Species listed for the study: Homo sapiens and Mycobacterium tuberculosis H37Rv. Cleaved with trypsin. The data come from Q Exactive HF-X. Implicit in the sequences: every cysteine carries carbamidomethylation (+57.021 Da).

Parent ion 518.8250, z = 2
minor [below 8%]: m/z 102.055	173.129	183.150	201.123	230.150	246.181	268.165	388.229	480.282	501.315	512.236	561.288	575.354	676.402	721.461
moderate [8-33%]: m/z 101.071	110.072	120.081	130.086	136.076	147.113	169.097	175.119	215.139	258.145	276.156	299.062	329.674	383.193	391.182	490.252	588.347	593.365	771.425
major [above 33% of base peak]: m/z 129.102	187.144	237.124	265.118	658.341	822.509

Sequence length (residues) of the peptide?
A total of 9 residues.

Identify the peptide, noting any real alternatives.
TITKLSFVK (almost certain)

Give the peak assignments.
120.081 → imm(F)
129.102 → y1-H2O
130.086 → y1-NH3
147.113 → y1
187.144 → a2
215.139 → b2
246.181 → y2
480.282 → y4
575.354 → y5-H2O
593.365 → y5
721.461 → y6
822.509 → y7
Apparently also in the isolation window: TYLPAVDEK/2 at m/z 518.27, with b2 265.118, y2 276.156, y3 391.182, y4 490.252, y5 561.288, y6 658.341, y7 771.425